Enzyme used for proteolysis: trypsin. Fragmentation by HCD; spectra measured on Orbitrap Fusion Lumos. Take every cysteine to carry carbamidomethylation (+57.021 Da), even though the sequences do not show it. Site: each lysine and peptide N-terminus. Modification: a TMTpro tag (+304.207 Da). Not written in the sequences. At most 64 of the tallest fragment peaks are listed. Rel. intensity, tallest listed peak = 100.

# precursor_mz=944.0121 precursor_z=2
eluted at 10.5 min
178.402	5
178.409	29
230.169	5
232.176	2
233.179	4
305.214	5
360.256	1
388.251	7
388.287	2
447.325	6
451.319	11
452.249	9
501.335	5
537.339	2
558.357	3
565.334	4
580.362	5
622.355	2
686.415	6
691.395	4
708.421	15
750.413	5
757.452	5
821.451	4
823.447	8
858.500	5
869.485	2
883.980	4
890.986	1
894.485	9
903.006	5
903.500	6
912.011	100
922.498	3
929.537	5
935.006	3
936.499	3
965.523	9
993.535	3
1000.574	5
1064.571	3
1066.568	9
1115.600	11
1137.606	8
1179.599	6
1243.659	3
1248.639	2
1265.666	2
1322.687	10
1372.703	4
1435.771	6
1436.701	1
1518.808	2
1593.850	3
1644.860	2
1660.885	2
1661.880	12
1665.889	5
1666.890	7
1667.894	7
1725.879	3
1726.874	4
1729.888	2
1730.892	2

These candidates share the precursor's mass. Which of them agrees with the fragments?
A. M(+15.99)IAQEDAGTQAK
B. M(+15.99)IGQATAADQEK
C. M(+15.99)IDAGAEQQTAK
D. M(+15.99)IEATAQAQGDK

Candidate B. Ion matches (b and y): 6 for A, 21 for B, 6 for C and 6 for D.

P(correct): 99%
Fragment matches: 305.214 -> intact tag | 451.319 -> y1 | 452.249 -> b1 | 501.335 -> b2-64 | 537.339 -> a2 | 558.357 -> b3-64 | 565.334 -> b2 | 580.362 -> y2 | 622.355 -> b3 | 686.415 -> b4-64 | 691.395 -> y3-17 | 708.421 -> y3 | 750.413 -> b4 | 757.452 -> b5-64 | 821.451 -> b5 | 823.447 -> y4 | 858.500 -> b6-64 | 894.485 -> y5 | 912.011 -> precursor-64^2+ | 922.498 -> b6 | 929.537 -> b7-64 | 935.006 -> precursor-18^2+ | 965.523 -> y6 | 993.535 -> b7 | 1000.574 -> b8-64 | 1064.571 -> b8 | 1066.568 -> y7 | 1115.600 -> b9-64 | 1137.606 -> y8 | 1179.599 -> b9 | 1243.659 -> b10-64 | 1248.639 -> y9-17 | 1265.666 -> y9 | 1322.687 -> y10 | 1372.703 -> b11-64 | 1435.771 -> y11 | 1436.701 -> b11